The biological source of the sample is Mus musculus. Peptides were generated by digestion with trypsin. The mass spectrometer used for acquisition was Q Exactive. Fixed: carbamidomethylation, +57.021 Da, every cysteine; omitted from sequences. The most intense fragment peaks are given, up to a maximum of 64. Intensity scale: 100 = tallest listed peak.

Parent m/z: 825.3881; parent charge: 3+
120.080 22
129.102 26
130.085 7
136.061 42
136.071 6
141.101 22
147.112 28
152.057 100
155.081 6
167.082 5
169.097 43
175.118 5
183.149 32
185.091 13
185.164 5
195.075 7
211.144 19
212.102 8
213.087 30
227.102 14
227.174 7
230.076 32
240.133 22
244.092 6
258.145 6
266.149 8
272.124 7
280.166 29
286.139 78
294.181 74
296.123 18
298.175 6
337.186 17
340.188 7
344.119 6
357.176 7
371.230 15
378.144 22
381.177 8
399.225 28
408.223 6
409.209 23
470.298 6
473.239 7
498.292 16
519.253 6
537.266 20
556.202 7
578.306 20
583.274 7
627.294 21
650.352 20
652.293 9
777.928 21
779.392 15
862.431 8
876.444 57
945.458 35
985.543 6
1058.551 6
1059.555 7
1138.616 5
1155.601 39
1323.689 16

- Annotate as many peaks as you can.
  147.112 -> y(1); 294.181 -> y(2); 409.209 -> y(3); 537.266 -> y(4); 650.352 -> y(5); 779.392 -> y(6); 876.444 -> y(7); 627.294 -> y(10)++; 286.139 -> b(3); 399.225 -> b(4); 498.292 -> b(5); 129.102 -> y(1)-H2O; 130.085 -> y(1)-NH3; 519.253 -> y(4)-H2O; 945.458 -> y(8)-H3PO4; 473.239 -> y(8)-H3PO4++; 1058.551 -> y(9)-H3PO4; 1155.601 -> y(10)-H3PO4; 578.306 -> y(10)-H3PO4++; 1323.689 -> y(12)-H3PO4; 258.145 -> a(3); 371.230 -> a(4); 470.298 -> a(5); 141.101 -> PA-CO internal; 169.097 -> PA internal; 183.149 -> PL-CO internal; 185.091 -> PD-CO internal; 211.144 -> PL internal; 212.102 -> NP internal; 213.087 -> PD internal; 227.102 -> PE internal; 227.174 -> LL internal; 230.076 -> ND internal; 244.092 -> QD internal; 266.149 -> PAP internal; 340.188 -> PEL internal; 344.119 -> NDN internal; 357.176 -> LQD internal; 378.144 -> PLS[Phospho] internal; 381.177 -> PDPA internal; 583.274 -> PELQD internal; 120.080 -> imm. F; 1059.555 -> y(9)-H3PO4 M+1

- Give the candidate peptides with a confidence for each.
    GDLLVNDNPDPAPLS[Phospho]PELQDFK | 0.99